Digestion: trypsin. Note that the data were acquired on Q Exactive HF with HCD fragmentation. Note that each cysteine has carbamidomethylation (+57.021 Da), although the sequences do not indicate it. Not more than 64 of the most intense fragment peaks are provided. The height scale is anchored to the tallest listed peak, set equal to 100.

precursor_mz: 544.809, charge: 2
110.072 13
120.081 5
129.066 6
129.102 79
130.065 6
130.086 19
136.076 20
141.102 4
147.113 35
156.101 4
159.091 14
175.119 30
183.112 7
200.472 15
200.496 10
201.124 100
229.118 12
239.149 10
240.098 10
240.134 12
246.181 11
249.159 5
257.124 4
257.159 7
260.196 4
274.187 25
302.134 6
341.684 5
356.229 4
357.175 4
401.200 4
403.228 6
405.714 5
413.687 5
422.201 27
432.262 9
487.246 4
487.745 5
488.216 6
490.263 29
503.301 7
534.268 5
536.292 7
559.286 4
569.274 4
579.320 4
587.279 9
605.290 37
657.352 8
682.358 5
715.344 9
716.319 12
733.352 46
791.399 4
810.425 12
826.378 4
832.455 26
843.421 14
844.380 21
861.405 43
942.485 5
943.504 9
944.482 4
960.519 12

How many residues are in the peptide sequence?
Length: 9 residues.

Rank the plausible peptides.
1. KQVTEAWVK (confident, 99%)

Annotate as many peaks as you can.
129.102 = y1-H2O+ | 130.086 = y1-NH3+ | 147.113 = y1+ | 159.091 = immonium W | 239.149 = b2-H2O+ | 240.134 = b2-NH3+ | 246.181 = y2+ | 257.159 = b2+ | 302.134 = internal-TEA | 356.229 = b3+ | 401.200 = internal-VTEA | 432.262 = y3+ | 488.216 = internal-TEAW | 503.301 = y4+ | 536.292 = p-NH3++ | 657.352 = b6+ | 832.455 = y7+ | 843.421 = b7+ | 943.504 = y8-NH3+ | 960.519 = y8+
Likely also present: DIQQDSEVR (2+), giving 175.119 = y1+ | 229.118 = b2+ | 274.187 = y2+ | 357.175 = b3+ | 403.228 = y3+ | 490.263 = y4+ | 605.290 = y5+ | 861.405 = y7+